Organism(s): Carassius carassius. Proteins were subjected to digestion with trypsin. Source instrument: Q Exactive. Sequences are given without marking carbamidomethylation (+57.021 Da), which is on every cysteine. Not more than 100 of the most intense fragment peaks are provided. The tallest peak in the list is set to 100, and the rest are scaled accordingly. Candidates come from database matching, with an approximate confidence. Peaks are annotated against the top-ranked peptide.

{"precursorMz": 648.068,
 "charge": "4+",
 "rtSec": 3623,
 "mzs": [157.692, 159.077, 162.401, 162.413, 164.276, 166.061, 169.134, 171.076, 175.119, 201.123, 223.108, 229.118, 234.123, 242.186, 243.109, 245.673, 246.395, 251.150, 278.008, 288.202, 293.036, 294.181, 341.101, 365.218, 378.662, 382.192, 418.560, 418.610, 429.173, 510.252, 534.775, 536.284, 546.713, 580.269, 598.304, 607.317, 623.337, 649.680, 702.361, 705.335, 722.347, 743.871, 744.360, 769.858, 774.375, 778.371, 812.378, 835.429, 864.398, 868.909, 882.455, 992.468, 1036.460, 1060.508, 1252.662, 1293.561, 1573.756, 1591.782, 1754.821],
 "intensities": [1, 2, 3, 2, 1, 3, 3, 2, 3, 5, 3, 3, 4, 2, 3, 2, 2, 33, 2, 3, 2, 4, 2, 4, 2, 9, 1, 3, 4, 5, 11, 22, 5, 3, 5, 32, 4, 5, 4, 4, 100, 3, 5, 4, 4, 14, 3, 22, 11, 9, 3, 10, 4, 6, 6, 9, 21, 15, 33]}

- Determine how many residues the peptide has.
  23 residues long.

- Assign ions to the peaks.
  y7 = 722.35 | b2 = 251.15 | b15 = 1754.82 | y6 = 607.32 | y8 = 835.43 | y5 = 536.28 | b14-H2O = 1573.76 | b14 = 1591.78 | b3 = 382.19 | b15-H2O²⁺ = 868.91 | b4 = 510.25 | b13-NH3²⁺ = 744.36 | internal ID-CO = 201.12 | y2 = 294.18 | b5 = 623.34 | y3 = 365.22 | b13-H2O²⁺ = 743.87 | internal ID = 229.12 | internal QN = 243.11 | internal SA = 159.08

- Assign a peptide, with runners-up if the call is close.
  LHMQLQNKHDSATSYIDAGNAFK, probability 99%

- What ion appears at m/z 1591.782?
  Assignment for m/z 1591.782: b14, i.e. the first 14 residues (LHMQLQNKHDSATS), charge 1+.

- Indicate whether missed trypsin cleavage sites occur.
  Cleavage was missed after K8, for a total of 1.

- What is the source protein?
  Beta-soluble NSF attachment protein-like isoform X1 (LOC113120473, A0A6P6RK83, Carassius auratus), residues 71 to 93 (other genes whose proteins hold it: 1).

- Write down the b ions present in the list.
  b2, b3, b4, b5, b14 and b15.